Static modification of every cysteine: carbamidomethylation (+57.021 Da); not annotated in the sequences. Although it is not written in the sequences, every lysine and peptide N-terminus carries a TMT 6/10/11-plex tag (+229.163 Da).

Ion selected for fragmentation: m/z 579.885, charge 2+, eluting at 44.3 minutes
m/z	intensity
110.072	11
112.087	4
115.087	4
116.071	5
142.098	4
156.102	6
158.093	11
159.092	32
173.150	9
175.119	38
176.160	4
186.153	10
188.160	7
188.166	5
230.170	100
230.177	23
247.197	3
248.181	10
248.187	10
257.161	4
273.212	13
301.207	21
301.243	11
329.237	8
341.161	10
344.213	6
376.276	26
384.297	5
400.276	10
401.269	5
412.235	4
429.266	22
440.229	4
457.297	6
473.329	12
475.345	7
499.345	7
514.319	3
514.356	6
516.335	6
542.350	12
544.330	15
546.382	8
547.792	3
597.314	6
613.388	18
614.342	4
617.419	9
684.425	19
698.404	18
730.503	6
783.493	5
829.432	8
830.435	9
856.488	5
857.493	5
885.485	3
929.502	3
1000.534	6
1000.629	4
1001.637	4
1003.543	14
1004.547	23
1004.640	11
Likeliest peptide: AQLAAVK, very strong, 99%
PTMs: only the fixed ones | Elemental formula: C47[13C]8H97N11[15N]2O13 | Bond coverage: 6 of 6 | Protein: HEAT repeat-containing protein 5A (HEATR5A, Q86XA9) | Position in protein: 371-377 | Organism: Homo sapiens
Peak assignments: 376.276 is y1 +K, 475.345 is y2 +V, 546.382 is y3 +A, 617.419 is y4 +A, 730.503 is y5 +L, 301.207 is b1 +A, 429.266 is b2 +Q, 542.350 is b3 +L, 613.388 is b4 +A, 684.425 is b5 +A, 783.493 is b6 +V, 273.212 is a1, 401.269 is a2, 514.356 is a3, 230.170 is cleaved tag
Likely interfering peptide: VAGSPGWVR, charge 2, m/z 579.34; its peaks: 175.119 is y1, 400.276 is b2, 457.297 is b3, 544.330 is b4, 614.342 is y5, 698.404 is b6, 829.432 is y8

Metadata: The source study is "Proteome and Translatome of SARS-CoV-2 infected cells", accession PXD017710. The origin of the sample is Homo sapiens. Conditions of this sample: run type: fraction series; material: cells; fraction: 6. Protein cleavage by trypsin. Spectra were acquired by HCD fragmentation; the instrument was Q Exactive HF.